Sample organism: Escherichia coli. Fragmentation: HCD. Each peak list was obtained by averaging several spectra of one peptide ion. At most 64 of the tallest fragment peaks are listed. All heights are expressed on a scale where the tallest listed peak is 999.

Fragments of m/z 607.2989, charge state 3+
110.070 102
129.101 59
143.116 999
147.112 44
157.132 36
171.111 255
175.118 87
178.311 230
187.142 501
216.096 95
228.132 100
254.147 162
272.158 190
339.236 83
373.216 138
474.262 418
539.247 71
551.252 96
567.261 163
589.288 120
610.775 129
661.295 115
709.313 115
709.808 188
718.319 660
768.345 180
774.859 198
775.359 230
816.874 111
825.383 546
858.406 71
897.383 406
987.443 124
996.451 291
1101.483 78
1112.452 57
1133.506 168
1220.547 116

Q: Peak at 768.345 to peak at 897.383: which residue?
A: Gap 129.038: glutamate (E), residue mass 129.043.

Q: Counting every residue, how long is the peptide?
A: Its length is 16 residues.

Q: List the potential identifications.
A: GITINTSHVEYD(+15.99)TPTR (confident)

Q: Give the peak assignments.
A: 110.070 (immonium H); 143.116 (a2); 171.111 (b2); 175.118 (y1); 216.096 (int. NT); 228.132 (int. IN); 254.147 (b3-H2O); 272.158 (b3); 373.216 (y3); 474.262 (y4); 567.261 (y9 2+); 610.775 (y10 2+); 661.295 (y11 2+); 709.313 (y12-H2O 2+); 709.808 (y12-NH3 2+); 718.319 (y12 2+); 768.345 (y6); 774.859 (y13 2+); 775.359 (y13 2+ M+1); 816.874 (y14-NH3 2+); 825.383 (y14 2+); 897.383 (y7); 996.451 (y8); 1133.506 (y9); 1220.547 (y10)

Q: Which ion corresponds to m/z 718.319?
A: m/z: 718.319 | Ion: y12 2+ | Description: the last 12 residues (NTSHVEYDTPTR), charge 2+